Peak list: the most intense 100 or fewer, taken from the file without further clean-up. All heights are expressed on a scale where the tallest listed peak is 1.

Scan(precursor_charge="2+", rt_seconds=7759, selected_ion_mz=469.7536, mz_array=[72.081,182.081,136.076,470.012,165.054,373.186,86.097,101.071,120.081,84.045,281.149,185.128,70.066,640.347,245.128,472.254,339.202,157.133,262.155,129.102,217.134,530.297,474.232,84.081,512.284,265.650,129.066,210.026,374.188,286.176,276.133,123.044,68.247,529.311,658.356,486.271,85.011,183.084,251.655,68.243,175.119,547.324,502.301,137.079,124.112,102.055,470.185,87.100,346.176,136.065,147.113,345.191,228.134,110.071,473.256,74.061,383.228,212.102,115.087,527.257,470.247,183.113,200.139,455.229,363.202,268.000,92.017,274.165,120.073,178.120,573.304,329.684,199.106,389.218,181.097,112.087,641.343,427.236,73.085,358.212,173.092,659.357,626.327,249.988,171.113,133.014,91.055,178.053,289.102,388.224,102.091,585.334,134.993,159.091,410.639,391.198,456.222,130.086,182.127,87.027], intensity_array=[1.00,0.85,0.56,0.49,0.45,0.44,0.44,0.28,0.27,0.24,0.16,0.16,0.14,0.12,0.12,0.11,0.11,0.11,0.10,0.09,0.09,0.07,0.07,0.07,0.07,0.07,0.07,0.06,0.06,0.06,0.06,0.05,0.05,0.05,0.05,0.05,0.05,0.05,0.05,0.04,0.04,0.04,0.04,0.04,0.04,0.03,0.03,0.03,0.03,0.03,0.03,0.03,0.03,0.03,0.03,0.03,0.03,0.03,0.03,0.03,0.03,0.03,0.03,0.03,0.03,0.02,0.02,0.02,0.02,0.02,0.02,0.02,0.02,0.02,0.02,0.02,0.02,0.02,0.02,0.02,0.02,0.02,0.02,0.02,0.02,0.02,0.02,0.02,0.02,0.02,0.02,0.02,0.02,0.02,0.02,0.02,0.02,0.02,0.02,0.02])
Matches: {"IATPFQVY": 0.98}
Chemical formula: C46H67N9O12 | Calculated monoisotopic mass: 937.4909 Da | Mass error: +1.8 ppm | Matched intensity: 67% | Cleavages seen: 6 of 7 | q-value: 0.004 | Stretches of unproven order: I1-A2
Peak labels: Imm-P at 70.07; Imm-V at 72.08; Imm-V isotope at 73.09; Imm-T at 74.06; Imm-Q-NH3 at 84.05; Imm-L/I at 86.10; Imm-L/I isotope at 87.10; Imm-Q at 101.07; Imm-F at 120.08; Imm-Y at 136.08; Imm-Y isotope at 137.08; a2 at 157.13; internal TP-CO at 171.11; internal AT at 173.09; internal TP-H2O at 181.10; y1 at 182.08; y1 isotope at 183.08; b2 at 185.13; internal TP at 199.11; internal QV-CO at 200.14; internal PF-CO at 217.13; internal QV at 228.13; internal PF at 245.13; internal FQ at 276.13; y2 at 281.15; b3 at 286.18; internal TPF at 346.18; internal PFQ at 373.19; internal PFQ isotope at 374.19; b4 at 383.23; y3-H2O at 391.20; internal PFQV at 472.25; internal PFQV isotope at 473.26; internal TPFQ at 474.23; a5 at 502.30; b5-H2O at 512.28; b5 at 530.30; b6-H2O at 640.35; b6 at 658.36; b6 isotope at 659.36

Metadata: The study's record names Homo sapiens and Mus musculus. Protease: trypsin. Mass spectrometer: Q Exactive.